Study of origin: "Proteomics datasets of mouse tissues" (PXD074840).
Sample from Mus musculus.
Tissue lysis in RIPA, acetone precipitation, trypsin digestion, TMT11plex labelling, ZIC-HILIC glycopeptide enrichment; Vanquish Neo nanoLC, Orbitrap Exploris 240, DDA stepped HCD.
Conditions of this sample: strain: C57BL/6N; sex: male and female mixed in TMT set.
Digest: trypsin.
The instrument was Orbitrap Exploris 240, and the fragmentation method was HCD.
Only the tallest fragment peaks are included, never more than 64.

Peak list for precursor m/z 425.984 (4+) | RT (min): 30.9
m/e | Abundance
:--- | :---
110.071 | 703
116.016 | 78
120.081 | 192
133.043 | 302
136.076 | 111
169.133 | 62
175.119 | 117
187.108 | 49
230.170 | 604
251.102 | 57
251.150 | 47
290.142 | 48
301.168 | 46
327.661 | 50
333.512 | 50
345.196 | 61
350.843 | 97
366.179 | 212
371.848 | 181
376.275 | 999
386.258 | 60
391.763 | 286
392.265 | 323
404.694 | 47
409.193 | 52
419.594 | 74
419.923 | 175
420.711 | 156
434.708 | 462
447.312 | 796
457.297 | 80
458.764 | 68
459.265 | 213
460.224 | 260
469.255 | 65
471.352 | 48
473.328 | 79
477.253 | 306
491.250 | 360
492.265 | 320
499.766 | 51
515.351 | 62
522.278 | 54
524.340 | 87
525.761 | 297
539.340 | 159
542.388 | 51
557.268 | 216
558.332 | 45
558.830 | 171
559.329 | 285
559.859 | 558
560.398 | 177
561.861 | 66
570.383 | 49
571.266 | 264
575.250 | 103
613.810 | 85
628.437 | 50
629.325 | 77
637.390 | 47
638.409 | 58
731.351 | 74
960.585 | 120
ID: [TMT6plex]-DDDRHLC[Carbamidomethyl]LAK[TMT6plex] [confident, 99%]
Modified residues: a TMT 6/10/11-plex tag on the N-terminus, carbamidomethylation on C7 and a TMT 6/10/11-plex tag on K10
Elemental formula: C66[13C]8H123N19[15N]2O22S
Calculated monoisotopic mass: 1699.9081 Da
Share of listed intensity explained: 49%
Bond coverage: 9 of 9
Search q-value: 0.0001
Protein: Olfactomedin-like protein 3 (Olfml3, Q8BK62)
Position in protein: 291-300
Stretches of unproven order: none
Peak labels: 110.071 = immonium H, 133.043 = immonium C(cam), 230.170 = cleaved tag, 290.142 = b5+++, 345.196 = b1, 366.179 = b4++, 376.275 = y1, 409.193 = int(DRH), 434.708 = b5++, 447.312 = y2, 460.224 = b2, 491.250 = b6++, 522.278 = int(DRHL), 542.388 = y3-H2O, 560.398 = y3, 571.266 = b7++, 575.250 = b3, 731.351 = b4